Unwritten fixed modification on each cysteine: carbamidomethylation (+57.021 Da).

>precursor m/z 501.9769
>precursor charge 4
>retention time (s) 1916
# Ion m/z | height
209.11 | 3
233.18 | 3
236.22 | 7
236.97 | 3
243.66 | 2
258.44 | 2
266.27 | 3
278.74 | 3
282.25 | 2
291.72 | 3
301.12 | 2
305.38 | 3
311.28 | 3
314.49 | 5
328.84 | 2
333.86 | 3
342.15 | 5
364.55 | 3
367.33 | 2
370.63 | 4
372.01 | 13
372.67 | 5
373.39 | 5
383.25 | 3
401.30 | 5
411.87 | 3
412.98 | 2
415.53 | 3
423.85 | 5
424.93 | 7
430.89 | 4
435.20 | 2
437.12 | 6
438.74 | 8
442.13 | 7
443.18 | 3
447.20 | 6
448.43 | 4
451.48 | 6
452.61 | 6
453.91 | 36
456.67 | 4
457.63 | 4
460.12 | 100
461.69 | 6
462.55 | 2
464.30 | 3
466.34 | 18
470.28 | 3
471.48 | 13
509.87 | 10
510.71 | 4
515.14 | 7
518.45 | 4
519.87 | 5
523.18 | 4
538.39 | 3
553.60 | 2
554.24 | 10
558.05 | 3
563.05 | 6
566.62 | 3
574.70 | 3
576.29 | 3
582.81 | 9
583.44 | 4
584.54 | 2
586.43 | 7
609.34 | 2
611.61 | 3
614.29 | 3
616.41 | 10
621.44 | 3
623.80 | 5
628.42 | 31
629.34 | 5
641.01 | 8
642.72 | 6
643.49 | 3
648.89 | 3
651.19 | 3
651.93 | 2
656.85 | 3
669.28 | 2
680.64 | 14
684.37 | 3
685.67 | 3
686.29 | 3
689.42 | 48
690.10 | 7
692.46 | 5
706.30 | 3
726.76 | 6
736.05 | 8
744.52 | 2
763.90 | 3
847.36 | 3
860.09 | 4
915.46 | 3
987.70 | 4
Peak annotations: 466.34 is y8 2+, 509.87 is y9 2+, 689.42 is y12 2+, 460.12 is y12 3+, 301.12 is b3, 628.42 is b6, 680.64 is y12-H2O 2+ or y12-NH3 2+, 629.34 is b6 isotope
Proposed peptides:
1. DGKVVEPDM[Oxidation]SAGFCPDHK (95%)
PTMs: oxidation on M9
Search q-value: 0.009
Protein's organism: Mus musculus

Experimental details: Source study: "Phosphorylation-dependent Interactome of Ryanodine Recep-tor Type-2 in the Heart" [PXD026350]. This one is from Mus musculus. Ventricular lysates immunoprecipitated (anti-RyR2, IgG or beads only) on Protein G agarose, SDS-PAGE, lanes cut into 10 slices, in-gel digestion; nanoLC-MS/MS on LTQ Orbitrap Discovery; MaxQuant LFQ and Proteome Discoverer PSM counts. Experimental condition: material: heart ventricle lysate. Enzyme used for proteolysis: trypsin. Run on LTQ Orbitrap Discovery, fragmented with CID. Fragment m/z values are accurate only to about 0.5.